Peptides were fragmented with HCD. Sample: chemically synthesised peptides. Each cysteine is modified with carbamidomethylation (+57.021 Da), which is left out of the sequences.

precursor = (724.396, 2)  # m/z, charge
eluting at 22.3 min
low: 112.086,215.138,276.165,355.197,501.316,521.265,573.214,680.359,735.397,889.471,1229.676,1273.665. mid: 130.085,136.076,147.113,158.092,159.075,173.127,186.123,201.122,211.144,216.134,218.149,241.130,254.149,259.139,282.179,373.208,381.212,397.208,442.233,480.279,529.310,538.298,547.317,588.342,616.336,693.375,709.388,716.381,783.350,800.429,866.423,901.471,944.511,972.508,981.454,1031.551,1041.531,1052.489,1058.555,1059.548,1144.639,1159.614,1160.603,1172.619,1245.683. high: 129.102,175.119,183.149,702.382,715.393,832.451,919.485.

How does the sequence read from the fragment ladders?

Precursor neutral mass is 1446.777 Da (m/z 724.396, charge state 2+).

y series, reading in from the C-terminus, initial value water plus a proton (19.018):
y1 175.119: +156.101 = R
y2 276.165: +101.046 = T
y ion 547.317: +271.152 = residues not identified by this step
y ion 735.397: +188.080 = a gap (could be G + M, or S + T, in either order)
y ion 832.451: +97.054 = P
y ion 919.485: +87.034 = S
Beyond the last y ion, up to the whole peptide (MH+): 528.30 = residues not identified by this step

b series, reading in from the N-terminus, initial value a proton (1.007):
b2 159.075: +158.068 = a gap (could be A + S, or G + T, in either order)
b4 373.208: +214.133 = a gap (could be L/I + T, in either order)
b5 529.310: +156.102 = R
b6 616.336: +87.026 = S
b8 800.429: +184.093 = a gap (could be P + S, in either order)
b9 901.471: +101.042 = T
b10 972.508: +71.037 = A
b11 1059.548: +87.040 = S
b12 1172.619: +113.071 = L/I
b13 1273.665: +101.046 = T
From the last b ion up to MH+ less water: 156.11 = R

Joining the ladders at b 800.429 and y 735.397: 87.03 = S

So far the sequence reads [158.068][214.133]RSPSTASLTR, with masses in place of the unread parts. I and L are not distinguished.

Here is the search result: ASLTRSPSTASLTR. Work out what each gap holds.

158.068: AS, 158.069 by calculation
214.133: LT, 214.132 by calculation
Calculated mass 1446.779 Da; observed 1446.777 Da.

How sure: 99%
Fragment annotation:
imm. R-NH3 112.086
y1-NH3 158.092
b2 159.075
SL-CO internal 173.127
y1 175.119
SL internal 201.122
LT internal 215.138
b3-H2O 254.149
y2-NH3 259.139
y2 276.165
b4-H2O 355.197
b4 373.208
b9-H2O^2+ 442.233
a5 501.316
b11-H2O^2+ 521.265
b5 529.310
y10^2+ 538.298
y5 547.317
a6 588.342
b6 616.336
y13-NH3^2+ 680.359
precursor-H2O^2+ 715.393
y7 735.397
b8 800.429
y8 832.451
b9 901.471
y9 919.485
a10 944.511
b10 972.508
a11 1031.551
b11-H2O 1041.531
y10-NH3 1058.555
b11 1059.548
y11-NH3 1159.614
b12 1172.619
a13 1245.683
b13 1273.665